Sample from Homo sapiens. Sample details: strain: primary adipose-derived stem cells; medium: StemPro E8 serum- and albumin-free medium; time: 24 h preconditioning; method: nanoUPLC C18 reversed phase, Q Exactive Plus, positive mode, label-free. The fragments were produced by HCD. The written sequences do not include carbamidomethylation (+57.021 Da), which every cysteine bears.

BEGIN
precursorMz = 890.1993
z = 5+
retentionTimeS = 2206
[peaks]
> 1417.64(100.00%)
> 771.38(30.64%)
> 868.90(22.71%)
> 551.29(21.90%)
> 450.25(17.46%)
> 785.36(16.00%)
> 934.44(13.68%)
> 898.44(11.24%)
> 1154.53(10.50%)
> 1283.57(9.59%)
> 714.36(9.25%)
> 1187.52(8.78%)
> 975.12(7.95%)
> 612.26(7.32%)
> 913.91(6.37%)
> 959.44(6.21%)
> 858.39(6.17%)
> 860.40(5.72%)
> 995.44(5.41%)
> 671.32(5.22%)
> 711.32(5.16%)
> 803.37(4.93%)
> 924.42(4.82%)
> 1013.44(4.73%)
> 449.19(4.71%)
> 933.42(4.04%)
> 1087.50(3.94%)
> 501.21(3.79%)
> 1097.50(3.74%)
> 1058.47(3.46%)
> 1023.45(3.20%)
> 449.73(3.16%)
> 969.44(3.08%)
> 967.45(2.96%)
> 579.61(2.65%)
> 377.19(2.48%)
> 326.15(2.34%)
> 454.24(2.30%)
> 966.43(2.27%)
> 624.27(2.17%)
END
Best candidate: GCAPGSKKDSSLCKLCMGSGLNLCEPNNKEGYYGYTGAFR (confidence 90%)
Calculated monoisotopic mass: 4445.9960 Da
Precursor mass error: -8.1 ppm
Matched intensity: 44%
Species: Homo sapiens
Neutral mass: 4445.960 Da
Peak identities:
326.15: PNN internal
377.19: y7-H2O++
450.25: y4
454.24: PNNK internal
551.29: y5
579.61: y15+++
714.36: y6
771.38: y7
860.40: y15-NH3++
868.90: y15++
924.42: y16-H2O++
933.42: y16++
934.44: y8
969.44: b18++
1013.44: y17++
1097.50: y9
1154.53: y10
1283.57: y11